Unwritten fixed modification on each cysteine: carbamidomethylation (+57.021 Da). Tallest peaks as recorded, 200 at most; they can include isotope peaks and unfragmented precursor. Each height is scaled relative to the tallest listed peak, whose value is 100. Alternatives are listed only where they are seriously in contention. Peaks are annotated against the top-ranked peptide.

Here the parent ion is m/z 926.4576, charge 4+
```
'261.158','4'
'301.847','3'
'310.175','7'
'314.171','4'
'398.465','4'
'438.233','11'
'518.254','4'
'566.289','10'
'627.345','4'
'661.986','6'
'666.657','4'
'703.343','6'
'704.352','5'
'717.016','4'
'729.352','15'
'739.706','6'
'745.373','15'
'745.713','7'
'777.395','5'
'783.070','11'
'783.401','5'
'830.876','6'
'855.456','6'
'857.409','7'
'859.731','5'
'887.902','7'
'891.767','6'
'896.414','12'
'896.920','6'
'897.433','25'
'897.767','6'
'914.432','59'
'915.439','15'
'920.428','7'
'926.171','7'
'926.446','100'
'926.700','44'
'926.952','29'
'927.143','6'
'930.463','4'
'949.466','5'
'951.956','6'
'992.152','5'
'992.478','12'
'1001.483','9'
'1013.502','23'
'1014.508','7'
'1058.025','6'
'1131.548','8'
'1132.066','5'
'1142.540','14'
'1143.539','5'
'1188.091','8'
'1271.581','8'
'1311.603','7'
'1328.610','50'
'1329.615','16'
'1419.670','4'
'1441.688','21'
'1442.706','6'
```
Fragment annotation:
mz,ion
926.446,precursor^4
914.432,y8
1328.610,y12
926.700,precursor^4 13C
926.952,precursor^4 13C2
897.433,b23^3
1013.502,y9
1441.688,y13
1329.615,y12 13C
729.352,y6
915.439,y8 13C
1142.540,y10
992.478,b17-H2O^2
438.233,y4
566.289,y5
1001.483,b17^2
1271.581,y11
1131.548,b19^2
1188.091,b20^2
310.175,y2
1311.603,y12-NH3
857.409,y7
887.902,b15^2
1014.508,y9 13C
897.767,b23^3 13C
951.956,b16^2
855.456,b8
1442.706,y13 13C
830.876,b14^2
992.152,b26^3
1143.539,y10 13C
1132.066,b19^2 13C
949.466,b25^3
627.345,b6
930.463,b24^3
314.171,b3
261.158,int. FI
717.016,b18^3
Leading candidate: EALNKALDEEM[Oxidation]ERDNKVFILGEEVGQYQGAYK
Assignment confidence: 99%
Runners-up: none in contention
Mass error: +3.5 ppm; Share of listed intensity explained: 81%; Cleavages seen: 19 of 31; Neutral mass: 3701.801 Da; Stretches of unproven order: E1-L3, N4-A6, L7-D8, E9-D14, G29-A30, Y31-K32

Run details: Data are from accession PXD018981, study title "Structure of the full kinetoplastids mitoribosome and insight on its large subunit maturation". The study's record names Leishmania tarentolae and Trypanosoma cruzi cruzi. The instrument used was Q Exactive.